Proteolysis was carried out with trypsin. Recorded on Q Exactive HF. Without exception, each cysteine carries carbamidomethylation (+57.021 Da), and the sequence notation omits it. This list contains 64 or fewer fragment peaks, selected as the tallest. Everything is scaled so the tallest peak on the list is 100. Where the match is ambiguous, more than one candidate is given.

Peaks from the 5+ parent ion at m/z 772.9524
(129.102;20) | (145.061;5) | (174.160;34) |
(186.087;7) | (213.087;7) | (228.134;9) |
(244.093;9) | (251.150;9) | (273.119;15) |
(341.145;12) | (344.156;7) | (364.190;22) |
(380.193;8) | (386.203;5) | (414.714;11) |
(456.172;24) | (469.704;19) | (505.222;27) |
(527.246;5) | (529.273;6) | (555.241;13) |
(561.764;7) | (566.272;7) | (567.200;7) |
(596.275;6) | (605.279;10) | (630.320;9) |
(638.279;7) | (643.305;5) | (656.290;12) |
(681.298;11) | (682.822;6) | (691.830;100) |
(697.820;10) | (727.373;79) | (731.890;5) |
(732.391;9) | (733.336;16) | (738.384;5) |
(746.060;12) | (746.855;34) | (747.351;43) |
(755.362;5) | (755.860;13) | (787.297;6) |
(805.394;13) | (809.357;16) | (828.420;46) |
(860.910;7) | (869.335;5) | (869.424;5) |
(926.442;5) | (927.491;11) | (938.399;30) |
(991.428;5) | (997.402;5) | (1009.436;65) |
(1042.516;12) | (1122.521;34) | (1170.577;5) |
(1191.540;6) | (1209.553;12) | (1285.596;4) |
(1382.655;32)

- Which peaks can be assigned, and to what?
  y5 = 529.273, y6 = 630.320, y7 = 727.373, y7^2+ = 364.190, y8 = 828.420, y8^2+ = 414.714, y9 = 927.491, y10 = 1042.516, y11 = 1170.577, y12 = 1285.596, y12^2+ = 643.305, y13 = 1382.655, y13^2+ = 691.830, y14^2+ = 755.860, y15^2+ = 805.394, y16^2+ = 869.424, y17^2+ = 926.442, b2 = 251.150, b3 = 380.193, b4 = 566.272, b5 = 681.298, b6 = 809.357, b7 = 938.399, b7^2+ = 469.704, b8 = 1009.436, b8^2+ = 505.222, b9 = 1122.521, b9^2+ = 561.764, b10 = 1209.553, b10^2+ = 605.279, b12^2+ = 697.820, b13^2+ = 733.336, y1-H2O = 129.102, y13-H2O^2+ = 682.822, y14-H2O^2+ = 746.855, y14-NH3^2+ = 747.351, y16-NH3^2+ = 860.910, b8-H2O = 991.428, b10-H2O = 1191.540, b10-H2O^2+ = 596.275, internal-SG = 145.061, internal-GQ = 186.087, internal-PD = 213.087, internal-QV = 228.134, internal-DQ = 244.093, internal-SGQ = 273.119, internal-QPD = 341.145, internal-SGQA = 344.156, internal-LSGQ = 386.203, internal-PDQD = 456.172, internal-PDQDV = 555.241, internal-PDQDVT = 656.290

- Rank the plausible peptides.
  {"LHEWDQEALSGQASGGNDNNQVQPDQDVTPTSGTHK": "99%"}

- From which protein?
  Cell wall hydrolase (NAB2_3456, A0AAW3RB42, Lactiplantibacillus plantarum), residues 385 to 420 (not unique: other genes encoding it, 3).

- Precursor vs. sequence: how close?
  Theoretical m/z 772.9527; mass error -0.4 ppm.